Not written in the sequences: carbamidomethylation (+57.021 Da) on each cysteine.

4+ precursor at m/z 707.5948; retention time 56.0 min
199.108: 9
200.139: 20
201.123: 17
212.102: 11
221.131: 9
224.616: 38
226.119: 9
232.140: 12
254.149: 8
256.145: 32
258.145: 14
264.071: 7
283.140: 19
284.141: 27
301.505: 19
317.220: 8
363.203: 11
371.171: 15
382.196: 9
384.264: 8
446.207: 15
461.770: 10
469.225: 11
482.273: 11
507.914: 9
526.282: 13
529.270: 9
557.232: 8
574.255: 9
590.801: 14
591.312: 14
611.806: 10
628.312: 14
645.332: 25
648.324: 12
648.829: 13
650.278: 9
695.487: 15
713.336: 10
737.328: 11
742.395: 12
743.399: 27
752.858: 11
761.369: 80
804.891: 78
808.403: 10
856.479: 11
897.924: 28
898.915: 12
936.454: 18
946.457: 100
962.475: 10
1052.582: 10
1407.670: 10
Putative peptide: AKYPNAYQPWSPEDEERLLAMYR
Estimated probability: 0.99
Chemical formula: C128H187N33O38S
Monoisotopic mass: 2826.3435 Da
Explained intensity: 63%
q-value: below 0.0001
Protein's organism: Streptomyces peucetius
Observed mass: 2826.350 Da
Stretches of unproven order: A1-K2, P4-A6, P12-E13, R17-A20, M21-R23
Peak labels:
  200.14 b2
  212.10 int(PN)
  226.12 int(QP)
  256.15 int(PW-CO)
  283.14 int(PNA)
  284.14 int(PW)
  363.20 b3
  371.17 int(PWS)
  461.77 y7 2+
  469.23 y3
  507.91 y12 3+
  526.28 y8 2+
  590.80 y9 2+
  628.31 b6-NH3
  645.33 b6
  648.32 y10 2+
  648.83 y10 2+ 13C
  752.86 y12-NH3 2+
  761.37 y12 2+
  804.89 y13 2+
  808.40 b7
  897.92 y14 2+
  936.45 b8
  946.46 y15 2+
  1407.67 y11-NH3

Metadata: Sample species: Streptomyces peucetius subsp. caesius. The digestion used trypsin. Instrument: Q Exactive HF; fragmentation: HCD.